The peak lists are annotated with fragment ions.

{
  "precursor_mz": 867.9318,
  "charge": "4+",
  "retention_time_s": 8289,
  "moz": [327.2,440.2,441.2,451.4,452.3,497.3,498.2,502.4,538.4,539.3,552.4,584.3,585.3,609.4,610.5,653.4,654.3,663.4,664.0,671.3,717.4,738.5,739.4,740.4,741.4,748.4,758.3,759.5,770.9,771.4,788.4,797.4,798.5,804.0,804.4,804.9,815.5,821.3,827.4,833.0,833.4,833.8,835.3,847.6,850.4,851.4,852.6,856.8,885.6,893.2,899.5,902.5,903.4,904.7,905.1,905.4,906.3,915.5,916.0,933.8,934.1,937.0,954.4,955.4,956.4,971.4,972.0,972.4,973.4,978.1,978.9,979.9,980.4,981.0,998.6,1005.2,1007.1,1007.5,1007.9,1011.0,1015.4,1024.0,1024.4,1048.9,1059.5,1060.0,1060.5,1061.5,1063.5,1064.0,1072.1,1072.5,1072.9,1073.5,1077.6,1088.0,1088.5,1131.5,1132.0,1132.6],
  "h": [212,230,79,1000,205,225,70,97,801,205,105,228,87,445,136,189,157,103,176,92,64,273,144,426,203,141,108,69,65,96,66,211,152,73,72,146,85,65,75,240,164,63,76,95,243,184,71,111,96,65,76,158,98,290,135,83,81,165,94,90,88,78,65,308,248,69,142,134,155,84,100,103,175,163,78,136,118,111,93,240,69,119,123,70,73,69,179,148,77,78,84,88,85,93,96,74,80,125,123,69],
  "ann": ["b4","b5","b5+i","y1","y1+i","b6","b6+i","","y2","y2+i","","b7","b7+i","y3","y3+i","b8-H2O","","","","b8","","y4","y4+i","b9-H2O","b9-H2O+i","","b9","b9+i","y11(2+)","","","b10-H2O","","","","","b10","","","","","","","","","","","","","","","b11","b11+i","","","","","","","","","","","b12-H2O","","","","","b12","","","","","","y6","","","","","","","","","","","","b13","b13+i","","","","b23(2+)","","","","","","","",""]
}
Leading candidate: [Acetyl]-AAAALGSSSGSASPAVAELC[Carbamidomethyl]QNTPETFLEASK[TMTpro] - 99%
PTMs: acetylation on the N-terminus, carbamidomethylation on C20 and a TMTpro tag on K32; Molecular formula: C141[13C]7H239N37[15N]2O54S; Calculated mass: 3467.7051 Da; Precursor error: -2.0 ppm; Cleavages seen: 17 of 31; From protein: Peptide-N(4)-(N-acetyl-beta-glucosaminyl)asparagine amidase (NGLY1, Q96IV0); Location: 2-33; Precursor neutral mass: 3467.698 Da

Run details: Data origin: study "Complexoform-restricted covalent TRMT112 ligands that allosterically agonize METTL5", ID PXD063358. The sample comes from Homo sapiens. Experimental condition: strain: Ramos; material: cells; extract: streptavidin enrichment of probe-labelled proteins (protein-directed ABPP); method: TMT multiplex, MS3, Orbitrap; multiplexed conditions: DMSO or competitors FWG-1A, FWG-1B, FWG-2A, FWG-2B (50 µM, 3 h) followed by alkyne probes FWG-3A, FWG-3B, FWG-4A, FWG-4B (10 µM, 1 h); fraction: 06. The digestion used trypsin. The experiment used CID for fragmentation. MS2 resolution: low (0.5 m/z tolerance).